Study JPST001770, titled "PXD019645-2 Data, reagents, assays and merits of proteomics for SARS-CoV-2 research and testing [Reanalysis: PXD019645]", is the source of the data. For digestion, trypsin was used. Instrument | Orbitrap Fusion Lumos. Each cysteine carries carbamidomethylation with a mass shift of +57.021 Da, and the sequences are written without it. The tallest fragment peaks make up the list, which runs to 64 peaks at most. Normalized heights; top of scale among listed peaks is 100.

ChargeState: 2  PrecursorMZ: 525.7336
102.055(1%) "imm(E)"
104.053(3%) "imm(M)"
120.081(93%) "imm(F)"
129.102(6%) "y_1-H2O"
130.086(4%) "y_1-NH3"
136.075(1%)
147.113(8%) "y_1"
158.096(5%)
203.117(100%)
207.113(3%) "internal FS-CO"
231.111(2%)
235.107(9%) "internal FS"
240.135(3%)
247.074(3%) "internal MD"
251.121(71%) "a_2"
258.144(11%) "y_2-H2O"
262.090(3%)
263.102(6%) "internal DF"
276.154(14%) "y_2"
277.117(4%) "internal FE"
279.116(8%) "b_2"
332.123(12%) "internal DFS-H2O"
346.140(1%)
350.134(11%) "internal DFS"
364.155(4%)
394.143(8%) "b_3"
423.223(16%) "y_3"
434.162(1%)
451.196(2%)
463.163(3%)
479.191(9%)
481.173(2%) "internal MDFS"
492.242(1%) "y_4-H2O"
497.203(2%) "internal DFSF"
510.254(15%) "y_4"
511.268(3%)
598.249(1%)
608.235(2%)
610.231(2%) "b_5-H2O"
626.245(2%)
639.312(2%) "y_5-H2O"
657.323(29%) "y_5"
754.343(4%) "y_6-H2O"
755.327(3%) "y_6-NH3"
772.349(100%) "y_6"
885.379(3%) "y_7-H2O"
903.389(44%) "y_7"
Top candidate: FMDFSFEK, 99%
Molecular formula: C50H67N9O14S
Theoretical neutral mass: 1049.4528 Da
Precursor error: -0.2 ppm
Share of listed intensity explained: 78%
Cleavages seen: 7 of 7
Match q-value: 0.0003
Order not fixed by the main ion series: none